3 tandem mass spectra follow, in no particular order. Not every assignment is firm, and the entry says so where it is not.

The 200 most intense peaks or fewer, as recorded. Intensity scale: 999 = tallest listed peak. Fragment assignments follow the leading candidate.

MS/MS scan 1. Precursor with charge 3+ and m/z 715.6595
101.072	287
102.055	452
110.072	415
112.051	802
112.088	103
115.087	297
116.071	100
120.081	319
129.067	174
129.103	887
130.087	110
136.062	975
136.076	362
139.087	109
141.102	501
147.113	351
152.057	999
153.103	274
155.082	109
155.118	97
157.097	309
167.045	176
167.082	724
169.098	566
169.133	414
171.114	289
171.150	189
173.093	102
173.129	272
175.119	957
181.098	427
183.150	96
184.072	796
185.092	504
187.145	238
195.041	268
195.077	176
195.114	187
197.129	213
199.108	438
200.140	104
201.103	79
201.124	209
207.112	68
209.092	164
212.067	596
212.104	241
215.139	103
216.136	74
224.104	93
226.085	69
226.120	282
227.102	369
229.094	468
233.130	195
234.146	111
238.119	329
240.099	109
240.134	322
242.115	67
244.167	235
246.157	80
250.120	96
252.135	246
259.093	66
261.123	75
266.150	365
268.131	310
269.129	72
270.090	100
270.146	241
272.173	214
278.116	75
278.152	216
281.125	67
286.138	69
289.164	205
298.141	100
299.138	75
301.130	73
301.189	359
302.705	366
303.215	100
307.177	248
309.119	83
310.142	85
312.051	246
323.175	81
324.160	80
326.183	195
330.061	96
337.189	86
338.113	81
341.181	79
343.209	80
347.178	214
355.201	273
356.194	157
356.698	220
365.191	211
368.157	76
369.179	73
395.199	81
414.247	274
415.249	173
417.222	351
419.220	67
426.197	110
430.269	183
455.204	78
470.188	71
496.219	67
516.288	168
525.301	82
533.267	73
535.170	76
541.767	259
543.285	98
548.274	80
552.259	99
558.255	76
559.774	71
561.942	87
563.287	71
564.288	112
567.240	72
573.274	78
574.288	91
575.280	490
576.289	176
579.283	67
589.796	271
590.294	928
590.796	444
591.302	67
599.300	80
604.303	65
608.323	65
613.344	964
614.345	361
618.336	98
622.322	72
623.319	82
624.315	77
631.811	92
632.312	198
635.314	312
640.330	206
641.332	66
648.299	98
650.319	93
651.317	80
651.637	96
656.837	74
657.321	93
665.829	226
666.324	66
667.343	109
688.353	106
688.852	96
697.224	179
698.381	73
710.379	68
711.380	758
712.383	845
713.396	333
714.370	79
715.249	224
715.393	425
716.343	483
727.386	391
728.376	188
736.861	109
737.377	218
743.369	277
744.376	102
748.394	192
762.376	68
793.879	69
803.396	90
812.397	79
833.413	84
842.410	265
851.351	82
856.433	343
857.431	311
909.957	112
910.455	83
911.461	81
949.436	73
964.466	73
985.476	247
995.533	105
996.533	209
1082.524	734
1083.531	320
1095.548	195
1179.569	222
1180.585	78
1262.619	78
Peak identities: 175.119 y1, 289.164 y2, 417.222 y3, 516.288 y4, 613.344 y5, 307.177 y5++, 727.386 y6, 856.433 y7, 985.476 y8, 1082.524 y9, 541.767 y9++, 1179.569 y10, 590.294 y10++, 229.094 b2, 1262.619 y11-H3PO4, 631.811 y11-H3PO4++, 688.353 y12-H3PO4++, 909.957 y17-H3PO4++, 212.067 b2-NH3, 309.119 b3-NH3, 496.219 b5-H2O, 201.103 a2, 281.125 int(NPS-H2O), 299.138 int(NPS), 470.188 int(PEEN), 567.240 int(PPEEN), 101.072 imm. Q, 102.055 imm. E, 112.088 imm. R-NH3, 590.796 y10++ 13C, 591.302 y10++ 13C2, 614.345 y5 13C, 688.852 y12-H3PO4++ 13C, 857.431 y7 13C, 910.455 y17-H3PO4++ 13C, 1083.531 y9 13C
Top candidate: NNPSTSALT[Phospho]PPEENPVQNR (0.80); or NNPSTS[Phospho]ALTPPEENPVQNR (0.05); or NNPS[Phospho]TSALTPPEENPVQNR (0.05)

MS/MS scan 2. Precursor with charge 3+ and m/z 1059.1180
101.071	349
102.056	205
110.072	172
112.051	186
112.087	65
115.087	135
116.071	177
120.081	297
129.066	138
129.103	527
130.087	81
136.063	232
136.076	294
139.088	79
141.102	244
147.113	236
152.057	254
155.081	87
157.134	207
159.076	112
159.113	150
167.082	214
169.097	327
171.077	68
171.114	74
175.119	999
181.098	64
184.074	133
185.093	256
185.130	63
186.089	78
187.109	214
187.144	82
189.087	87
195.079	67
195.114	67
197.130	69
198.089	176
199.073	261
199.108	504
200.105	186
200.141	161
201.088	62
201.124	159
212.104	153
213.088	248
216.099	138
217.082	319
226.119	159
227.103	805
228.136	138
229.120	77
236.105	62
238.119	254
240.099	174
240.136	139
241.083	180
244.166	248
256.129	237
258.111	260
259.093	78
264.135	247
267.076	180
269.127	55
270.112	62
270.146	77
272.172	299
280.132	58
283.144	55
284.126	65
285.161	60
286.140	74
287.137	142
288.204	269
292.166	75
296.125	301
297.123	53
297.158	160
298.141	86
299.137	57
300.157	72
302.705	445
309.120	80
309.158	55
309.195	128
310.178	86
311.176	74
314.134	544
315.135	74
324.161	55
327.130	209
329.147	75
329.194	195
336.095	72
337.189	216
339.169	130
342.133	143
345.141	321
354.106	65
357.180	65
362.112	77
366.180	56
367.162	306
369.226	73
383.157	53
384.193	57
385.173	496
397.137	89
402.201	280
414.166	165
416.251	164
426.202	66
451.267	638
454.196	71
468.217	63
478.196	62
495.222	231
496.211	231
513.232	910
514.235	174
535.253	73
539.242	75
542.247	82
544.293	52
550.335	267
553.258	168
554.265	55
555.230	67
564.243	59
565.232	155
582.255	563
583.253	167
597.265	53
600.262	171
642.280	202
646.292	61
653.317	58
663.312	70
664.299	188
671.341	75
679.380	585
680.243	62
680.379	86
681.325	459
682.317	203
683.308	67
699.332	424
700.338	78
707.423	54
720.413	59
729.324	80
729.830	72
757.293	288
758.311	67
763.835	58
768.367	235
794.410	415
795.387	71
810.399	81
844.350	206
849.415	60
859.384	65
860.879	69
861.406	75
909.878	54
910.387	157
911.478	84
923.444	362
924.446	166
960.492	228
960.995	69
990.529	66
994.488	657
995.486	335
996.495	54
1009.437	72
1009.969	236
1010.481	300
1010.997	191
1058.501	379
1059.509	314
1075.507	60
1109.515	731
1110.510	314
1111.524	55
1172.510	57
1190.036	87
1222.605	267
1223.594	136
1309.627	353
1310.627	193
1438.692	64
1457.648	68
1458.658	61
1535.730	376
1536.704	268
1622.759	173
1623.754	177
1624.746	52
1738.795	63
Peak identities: 175.119 y1, 288.204 y2, 451.267 y3, 550.335 y4, 679.380 y5, 794.410 y6, 923.444 y7, 994.488 y8, 1109.515 y9, 1222.605 y10, 1309.627 y11, 1438.692 y12, 1535.730 y13, 768.367 y13++, 1622.759 y14, 1190.036 y21++, 187.109 b2, 354.106 b3, 860.879 y15-NH3++, 169.097 b2-H2O, 256.129 b3-H3PO4, 336.095 b3-H2O, 385.173 b4-H3PO4, 513.232 b5-H3PO4, 600.262 b6-H3PO4, 680.243 b6-H2O, 699.332 b7-H3PO4, 159.113 a2, 269.127 int(SAQ-H2O), 287.137 int(SAQ), 296.125 int(PES-H2O), 300.157 int(LDA), 314.134 int(PES), 327.130 int(EQS-H2O), 329.147 int(AQE), 345.141 int(EQS), 542.247 int(PESLD), 642.280 int(PESAQE), 101.071 imm. Q, 102.056 imm. E, 112.087 imm. R-NH3, 136.076 imm. Y, 315.135 int(PES) 13C, 514.235 b5-H3PO4 13C, 680.379 y5 13C, 700.338 b7-H3PO4 13C, 924.446 y7 13C, 995.486 y8 13C, 996.495 y8 13C2, 1110.510 y9 13C, 1310.627 y11 13C, 1623.754 y14 13C, 1624.746 y14 13C2
Top candidate: SVS[Phospho]EQSVPESAQEDSPESLDAEDEVYIR (0.60); or SVSEQS[Phospho]VPESAQEDSPESLDAEDEVYIR (0.20); or S[Phospho]VSEQSVPESAQEDSPESLDAEDEVYIR (0.15)

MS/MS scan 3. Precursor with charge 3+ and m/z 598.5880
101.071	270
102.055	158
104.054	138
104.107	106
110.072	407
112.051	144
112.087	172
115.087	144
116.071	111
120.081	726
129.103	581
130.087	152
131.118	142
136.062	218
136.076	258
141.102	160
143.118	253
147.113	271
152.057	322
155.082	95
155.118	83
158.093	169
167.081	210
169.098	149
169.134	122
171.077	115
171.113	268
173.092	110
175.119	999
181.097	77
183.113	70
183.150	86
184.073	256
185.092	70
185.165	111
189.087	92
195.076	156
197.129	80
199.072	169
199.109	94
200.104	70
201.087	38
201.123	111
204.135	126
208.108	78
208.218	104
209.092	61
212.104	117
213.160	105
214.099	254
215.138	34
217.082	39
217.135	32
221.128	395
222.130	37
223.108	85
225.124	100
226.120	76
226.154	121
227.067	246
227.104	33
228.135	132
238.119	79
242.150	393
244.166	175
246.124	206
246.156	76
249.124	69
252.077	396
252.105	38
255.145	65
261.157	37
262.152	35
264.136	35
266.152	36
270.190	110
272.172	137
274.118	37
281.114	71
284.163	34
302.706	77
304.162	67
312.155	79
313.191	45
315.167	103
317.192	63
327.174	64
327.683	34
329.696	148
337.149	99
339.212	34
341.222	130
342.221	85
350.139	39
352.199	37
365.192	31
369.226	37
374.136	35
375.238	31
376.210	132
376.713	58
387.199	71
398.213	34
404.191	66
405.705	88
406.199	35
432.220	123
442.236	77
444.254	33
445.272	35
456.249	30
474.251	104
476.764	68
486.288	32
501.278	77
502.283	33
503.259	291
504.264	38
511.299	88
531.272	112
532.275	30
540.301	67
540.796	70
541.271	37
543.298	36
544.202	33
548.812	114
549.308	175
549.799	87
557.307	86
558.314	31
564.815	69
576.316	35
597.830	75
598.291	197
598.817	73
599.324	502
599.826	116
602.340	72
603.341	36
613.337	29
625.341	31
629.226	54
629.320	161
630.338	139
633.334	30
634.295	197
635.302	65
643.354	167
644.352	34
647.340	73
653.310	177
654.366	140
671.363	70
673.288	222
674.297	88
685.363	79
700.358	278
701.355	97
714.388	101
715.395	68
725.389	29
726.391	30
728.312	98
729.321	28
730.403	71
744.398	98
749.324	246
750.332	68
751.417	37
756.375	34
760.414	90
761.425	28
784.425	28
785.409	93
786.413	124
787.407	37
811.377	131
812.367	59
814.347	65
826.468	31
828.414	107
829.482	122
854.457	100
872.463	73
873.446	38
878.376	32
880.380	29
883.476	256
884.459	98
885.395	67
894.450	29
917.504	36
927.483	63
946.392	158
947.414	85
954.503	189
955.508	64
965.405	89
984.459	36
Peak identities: 175.119 y1, 304.162 y2, 432.220 y3, 503.259 y4, 634.295 y5, 749.324 y6, 965.405 y8, 728.312 b6, 158.093 y1-NH3, 327.174 b3-H3PO4, 474.251 b4-H3PO4, 531.272 b5-H3PO4, 630.338 b6-H3PO4, 101.071 imm. Q, 102.055 imm. E, 104.054 imm. M, 112.087 imm. R-NH3, 120.081 imm. F, 504.264 y4 13C, 532.275 b5-H3PO4 13C, 635.302 y5 13C, 729.321 b6 13C, 750.332 y6 13C
Top candidate: RTS[Phospho]FGVTSEDMAQER (0.60); or RT[Phospho]SFGVTSEDMAQER (0.35)

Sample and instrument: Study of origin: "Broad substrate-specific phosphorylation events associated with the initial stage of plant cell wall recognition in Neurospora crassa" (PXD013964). The biological source of the sample is Neurospora crassa. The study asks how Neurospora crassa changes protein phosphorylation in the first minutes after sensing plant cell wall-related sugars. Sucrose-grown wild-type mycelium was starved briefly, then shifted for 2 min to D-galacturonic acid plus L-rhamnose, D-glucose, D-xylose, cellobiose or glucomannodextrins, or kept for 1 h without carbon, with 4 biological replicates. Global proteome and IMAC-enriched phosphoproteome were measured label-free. Peptides were generated by digestion with trypsin. Which instrument? Q Exactive.